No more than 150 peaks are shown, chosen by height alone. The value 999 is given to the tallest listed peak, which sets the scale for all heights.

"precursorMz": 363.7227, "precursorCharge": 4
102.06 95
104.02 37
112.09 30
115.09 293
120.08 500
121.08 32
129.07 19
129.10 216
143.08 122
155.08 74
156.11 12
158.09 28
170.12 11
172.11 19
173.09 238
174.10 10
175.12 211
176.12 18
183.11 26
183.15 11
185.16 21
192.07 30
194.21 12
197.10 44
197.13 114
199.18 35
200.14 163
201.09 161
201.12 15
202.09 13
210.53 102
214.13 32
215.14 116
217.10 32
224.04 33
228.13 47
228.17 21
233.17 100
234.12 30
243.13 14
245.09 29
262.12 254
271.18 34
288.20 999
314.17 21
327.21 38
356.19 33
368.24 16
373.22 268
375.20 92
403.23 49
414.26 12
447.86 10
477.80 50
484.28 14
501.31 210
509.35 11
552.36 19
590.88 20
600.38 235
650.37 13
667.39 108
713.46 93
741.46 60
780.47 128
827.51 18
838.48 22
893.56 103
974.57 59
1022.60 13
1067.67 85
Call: AAELLGRPLKDLR
Conf.: confident
Modified residues: none | Formula: C64H114N20O18 | Theoretical neutral mass: 1450.8620 Da | Backbone bonds with an ion: 8 of 12 | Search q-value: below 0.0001 | Source protein: Acetate kinase (ackA, P37877) | Residues: 189-201 | Species: Bacillus subtilis
Assignments: imm(E) = 102.06, imm(R-NH3) = 112.09, a2 = 115.09, b2 = 143.08, y1-NH3 = 158.09, y1 = 175.12, y1 13C = 176.12, y2-NH3 = 271.18, y2 = 288.20, int AEL = 314.17, y3 = 403.23, y8^2 = 477.80, y10^2 = 590.88, y6 = 741.46, y9 = 1067.67

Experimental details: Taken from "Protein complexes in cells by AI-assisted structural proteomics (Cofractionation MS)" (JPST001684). Species: Bacillus subtilis subsp. subtilis str. 168. The sample: strain: 168. Digestion: trypsin. These spectra were measured on Q Exactive.